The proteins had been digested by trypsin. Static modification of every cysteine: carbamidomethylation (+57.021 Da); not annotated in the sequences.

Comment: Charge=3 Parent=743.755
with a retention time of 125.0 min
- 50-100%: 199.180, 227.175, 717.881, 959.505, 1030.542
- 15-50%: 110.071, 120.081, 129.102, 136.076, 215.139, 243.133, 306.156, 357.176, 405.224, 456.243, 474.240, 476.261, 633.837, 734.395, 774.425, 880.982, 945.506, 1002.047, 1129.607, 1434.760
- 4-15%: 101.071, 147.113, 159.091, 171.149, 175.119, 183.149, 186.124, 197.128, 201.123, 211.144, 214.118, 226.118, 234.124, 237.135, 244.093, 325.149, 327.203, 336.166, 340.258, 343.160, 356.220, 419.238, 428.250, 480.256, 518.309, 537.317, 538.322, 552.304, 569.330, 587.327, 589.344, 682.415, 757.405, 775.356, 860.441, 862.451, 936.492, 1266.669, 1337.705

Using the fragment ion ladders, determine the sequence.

The precursor ion (m/z 743.755, charge 3+) has a neutral mass of 2228.243 Da.

y series from the C-terminal end, starting value H2O + H+ (19.018):
y1 175.119: +156.101 = R
y? 474.240: +299.121 = a gap that this step does not resolve
y? 587.327: +113.087 = L/I
y? 734.395: +147.068 = F
y? 862.451: +128.056 = Q
y? 959.505: +97.054 = P
y? 1030.542: +71.037 = A
y? 1129.607: +99.065 = V
y? 1266.669: +137.062 = H
y? 1337.705: +71.036 = A
y? 1434.760: +97.055 = P
Last y ion to MH+: 794.49 = a gap that this step does not resolve

From a start of one proton (1.007), the b ions read from the N-terminal end:
b2 227.175: +226.168 = a mass that would fit L/I + L/I
b3 340.258: +113.083 = L/I
b? 682.415: +342.157 = a gap that this step does not resolve

Across the two ladders, b 682.415 to the complement of y 1434.760: 113.08 = L/I

Putting the steps together: <gap 226.168>L<gap 342.157>LPAHVAPQFL<gap 299.121>R. This is not a full sequence. Read L as L or I.

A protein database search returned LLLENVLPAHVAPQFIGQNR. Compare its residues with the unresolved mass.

226.168 = LL (calculated 226.168)
342.157 = ENV (calculated 342.154)
299.121 = GQN (calculated 299.123)
Its calculated mass is 2228.243 Da, and the precursor gives 2228.243.

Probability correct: 0.99
Explained peaks: a2 = 199.180, b2 = 227.175, y8 = 959.505, y9 = 1030.542, y13++ = 717.881, y13 = 1434.760, immonium F = 120.081, y14++ = 774.425, y10 = 1129.607, immonium H = 110.071, internal PAHVA = 476.261, y4 = 474.240, y17++ = 945.506, internal LE = 243.133, internal LEN = 357.176, internal PAHV = 405.224, y18++ = 1002.047, y11++ = 633.837, internal LENV = 456.243, internal LE-CO = 215.139, y16++ = 880.982, internal PAH = 306.156, y6 = 734.395, y1 = 175.119, internal ENV = 343.160, y5 = 587.327, internal NV = 214.118, internal EN = 244.093, b3 = 340.258, internal NV-CO = 186.124, y11 = 1266.669, y8++ = 480.256, internal LP-CO = 183.149, internal NVL = 327.203, internal PQ = 226.118, internal LP = 211.144, y17-H2O++ = 936.492, internal LPAH = 419.238, internal ENV-H2O = 325.149, y12 = 1337.705, b6 = 682.415, y7 = 862.451, internal HV = 237.135, immonium Q = 101.071, internal LLE = 356.220